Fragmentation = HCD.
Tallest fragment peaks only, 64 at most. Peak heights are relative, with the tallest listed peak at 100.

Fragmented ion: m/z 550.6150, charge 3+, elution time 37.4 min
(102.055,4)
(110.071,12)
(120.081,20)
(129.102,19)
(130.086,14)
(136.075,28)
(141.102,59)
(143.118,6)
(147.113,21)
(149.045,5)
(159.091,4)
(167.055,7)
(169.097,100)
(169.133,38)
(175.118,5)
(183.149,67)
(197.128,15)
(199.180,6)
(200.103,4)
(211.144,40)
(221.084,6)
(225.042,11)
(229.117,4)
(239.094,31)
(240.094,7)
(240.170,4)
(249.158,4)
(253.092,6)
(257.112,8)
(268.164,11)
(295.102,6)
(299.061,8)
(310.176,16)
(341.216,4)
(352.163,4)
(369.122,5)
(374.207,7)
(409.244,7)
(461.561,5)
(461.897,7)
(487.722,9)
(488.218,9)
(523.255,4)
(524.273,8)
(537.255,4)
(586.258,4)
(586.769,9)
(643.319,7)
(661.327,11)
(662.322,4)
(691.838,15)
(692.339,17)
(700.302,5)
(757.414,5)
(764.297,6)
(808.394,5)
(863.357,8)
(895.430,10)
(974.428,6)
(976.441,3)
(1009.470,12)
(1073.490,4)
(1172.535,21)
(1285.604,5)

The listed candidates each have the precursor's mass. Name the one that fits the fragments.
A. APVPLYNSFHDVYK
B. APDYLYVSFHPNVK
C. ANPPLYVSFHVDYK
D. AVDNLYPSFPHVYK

It's A: APVPLYNSFHDVYK.

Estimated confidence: 0.99
Fragment assignments: 110.071 imm. H | 120.081 imm. F | 129.102 y1-H2O | 130.086 y1-NH3 | 136.075 imm. Y | 141.102 a2 | 147.113 y1 | 169.097 b2 | 169.133 int(PV-CO) | 183.149 int(PL-CO) | 197.128 int(PV) | 211.144 int(PL) | 240.170 a3 | 253.092 int(HD) | 268.164 b3 | 310.176 y2 | 352.163 int(HDV) | 374.207 int(PLY) | 409.244 y3 | 461.561 y11^3 | 461.897 y11^3 M+1 | 524.273 y4 | 586.769 y9^2 | 643.319 y10^2 | 661.327 y5 | 662.322 b12-NH3^2 | 691.838 y11^2 | 692.339 y11^2 M+1 | 808.394 y6 | 895.430 y7 | 1009.470 y8 | 1172.535 y9 | 1285.604 y10